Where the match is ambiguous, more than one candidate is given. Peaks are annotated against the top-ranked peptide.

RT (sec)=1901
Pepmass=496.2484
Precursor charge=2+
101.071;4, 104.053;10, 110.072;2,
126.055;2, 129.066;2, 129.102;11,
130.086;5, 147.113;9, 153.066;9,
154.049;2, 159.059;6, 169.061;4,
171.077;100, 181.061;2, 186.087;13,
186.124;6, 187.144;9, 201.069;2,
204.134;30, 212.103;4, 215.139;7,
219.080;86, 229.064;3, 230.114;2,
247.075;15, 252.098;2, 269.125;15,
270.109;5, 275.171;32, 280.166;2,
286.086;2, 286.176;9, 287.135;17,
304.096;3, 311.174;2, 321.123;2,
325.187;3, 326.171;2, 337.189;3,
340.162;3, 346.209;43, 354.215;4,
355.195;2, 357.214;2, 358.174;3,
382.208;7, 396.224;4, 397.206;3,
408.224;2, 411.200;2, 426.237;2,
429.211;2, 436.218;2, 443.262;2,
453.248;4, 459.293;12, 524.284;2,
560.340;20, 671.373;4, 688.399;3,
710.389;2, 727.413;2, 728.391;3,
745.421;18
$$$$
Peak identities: immonium Q = 101.071; immonium M = 104.053; internal-AG = 129.066; y1-H2O+ = 129.102; y1-NH3+ = 130.086; y1+ = 147.113; internal-GQ = 186.087; y2-H2O+ = 186.124; internal-TI-CO = 187.144; y2+ = 204.134; internal-QT-H2O = 212.103; internal-TI = 215.139; a2+ = 219.080; b2-H2O+ = 229.064; internal-QT = 230.114; b2+ = 247.075; internal-GQT-H2O = 269.125; y3+ = 275.171; b3-H2O+ = 286.086; internal-TIA = 286.176; internal-GQT = 287.135; b3+ = 304.096; y4+ = 346.209; internal-TIAA = 357.214; y5+ = 459.293; y6+ = 560.340; y7-NH3+ = 671.373; y7+ = 688.399; y8-H2O+ = 727.413; y8-NH3+ = 728.391; y8+ = 745.421
Top hit: DMGQTIAAGK - almost certain
Mods: none | Formula: C40H70N12O15S | Calculated mass: 990.4804 Da | Precursor error: +1.8 ppm | Intensity explained: 67% | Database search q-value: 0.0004 | Measured neutral mass: 990.482 Da

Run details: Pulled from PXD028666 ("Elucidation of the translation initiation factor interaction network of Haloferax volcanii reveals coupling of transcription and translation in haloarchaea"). The specimen is from Haloferax volcanii. Nickel-chelating Sepharose affinity eluates dialyzed, trypsin digested, C18 desalted; nanoLC on 50 cm C18 column, Orbitrap Velos Pro, data-dependent CID or HCD MS/MS; Proteome Discoverer SEQUEST search. Recorded for this sample: material: cytoplasmic extract, nickel affinity eluate; extract: His6-tag co-affinity isolation, tryptic digest. The proteins underwent trypsin digestion. Instrument = LTQ Orbitrap Velos; fragmentation = HCD.